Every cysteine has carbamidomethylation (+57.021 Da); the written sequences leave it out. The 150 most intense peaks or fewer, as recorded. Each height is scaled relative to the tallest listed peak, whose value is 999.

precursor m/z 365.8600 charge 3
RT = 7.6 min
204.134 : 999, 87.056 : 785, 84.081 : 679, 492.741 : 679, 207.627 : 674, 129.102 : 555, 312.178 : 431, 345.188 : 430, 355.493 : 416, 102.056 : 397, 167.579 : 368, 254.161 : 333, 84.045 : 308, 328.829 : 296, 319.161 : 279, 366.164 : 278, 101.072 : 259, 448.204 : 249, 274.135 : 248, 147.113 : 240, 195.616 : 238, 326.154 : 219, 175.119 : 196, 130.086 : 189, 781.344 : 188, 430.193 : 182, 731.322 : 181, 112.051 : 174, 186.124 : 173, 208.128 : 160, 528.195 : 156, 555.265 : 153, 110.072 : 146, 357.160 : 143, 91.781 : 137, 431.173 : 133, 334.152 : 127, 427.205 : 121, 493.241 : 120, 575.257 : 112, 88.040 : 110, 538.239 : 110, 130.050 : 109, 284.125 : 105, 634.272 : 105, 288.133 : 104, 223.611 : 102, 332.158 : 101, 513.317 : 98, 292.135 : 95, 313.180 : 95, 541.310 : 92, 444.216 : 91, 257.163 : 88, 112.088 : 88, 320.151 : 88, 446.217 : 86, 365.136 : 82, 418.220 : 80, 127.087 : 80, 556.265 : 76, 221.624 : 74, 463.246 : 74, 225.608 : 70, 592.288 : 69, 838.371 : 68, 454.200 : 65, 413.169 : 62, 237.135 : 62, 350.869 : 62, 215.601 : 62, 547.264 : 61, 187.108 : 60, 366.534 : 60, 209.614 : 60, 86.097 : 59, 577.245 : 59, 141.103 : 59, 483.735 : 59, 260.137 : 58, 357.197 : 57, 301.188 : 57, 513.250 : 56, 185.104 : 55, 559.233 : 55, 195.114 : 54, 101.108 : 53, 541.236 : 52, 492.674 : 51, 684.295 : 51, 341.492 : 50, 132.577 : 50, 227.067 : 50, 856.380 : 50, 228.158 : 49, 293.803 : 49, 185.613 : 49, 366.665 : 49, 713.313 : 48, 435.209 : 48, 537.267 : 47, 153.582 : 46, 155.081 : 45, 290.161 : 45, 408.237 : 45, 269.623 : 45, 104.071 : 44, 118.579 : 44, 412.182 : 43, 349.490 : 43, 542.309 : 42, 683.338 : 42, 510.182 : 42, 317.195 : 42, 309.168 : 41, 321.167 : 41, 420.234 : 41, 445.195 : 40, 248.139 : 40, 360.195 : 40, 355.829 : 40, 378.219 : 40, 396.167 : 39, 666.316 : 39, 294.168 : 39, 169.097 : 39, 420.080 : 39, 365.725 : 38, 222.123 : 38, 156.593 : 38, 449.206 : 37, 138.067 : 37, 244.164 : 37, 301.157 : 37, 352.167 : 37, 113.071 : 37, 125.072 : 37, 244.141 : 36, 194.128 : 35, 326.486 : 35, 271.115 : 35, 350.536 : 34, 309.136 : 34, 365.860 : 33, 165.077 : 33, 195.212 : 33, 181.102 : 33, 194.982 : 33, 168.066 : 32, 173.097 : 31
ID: SRTPVQDHR
Reliability: highly likely
Alternative assignments: nothing close
Calculated monoisotopic mass: 1094.5581 Da
Mass error: +0.1 ppm
Share of listed intensity explained: 17%
Taxon: Mus musculus
Observed mass: 1094.558 Da
Stretches of unproven order: S1-R2
Labelled peaks:
| m/z | ion |
|---|---|
| 312.178 | y2 |
| 345.188 | b3 |
| 84.045 | imm(Q-NH3) |
| 101.072 | imm(Q) |
| 175.119 | y1 |
| 555.265 | y4 |
| 110.072 | imm(H) |
| 427.205 | y3 |
| 88.040 | imm(D) |
| 538.239 | y4-NH3 |
| 513.317 | a5 |
| 313.180 | y2+i |
| 541.310 | b5 |
| 112.088 | imm(R-NH3) |
| 556.265 | y4+i |
| 221.624 | b4²⁺ |
| 269.623 | y4-NH3²⁺ |
| 542.309 | b5+i |
| 317.195 | a3 |
| 294.168 | y2-H2O |
| 222.123 | b4²⁺+i |
| 156.593 | y2²⁺ |
| 244.141 | b2 |
| 365.860 | precursor³⁺ |
| 173.097 | b3²⁺ |

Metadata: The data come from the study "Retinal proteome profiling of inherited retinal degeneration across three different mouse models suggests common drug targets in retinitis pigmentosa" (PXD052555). The sample was prepared from Mus musculus. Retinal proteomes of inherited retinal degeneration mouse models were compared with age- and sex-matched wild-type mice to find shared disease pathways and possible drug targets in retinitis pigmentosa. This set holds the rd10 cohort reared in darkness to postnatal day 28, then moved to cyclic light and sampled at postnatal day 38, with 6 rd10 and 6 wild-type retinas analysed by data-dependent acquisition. Recorded for this sample: material: retina; genotype: wild type; health: healthy; time: postnatal day 38; setting: dark rearing to postnatal day 28, then cyclic light rearing for 9 days; sex: male. The peptides come from proteins digested with trypsin. Fragmentation: HCD; instrument: Q Exactive.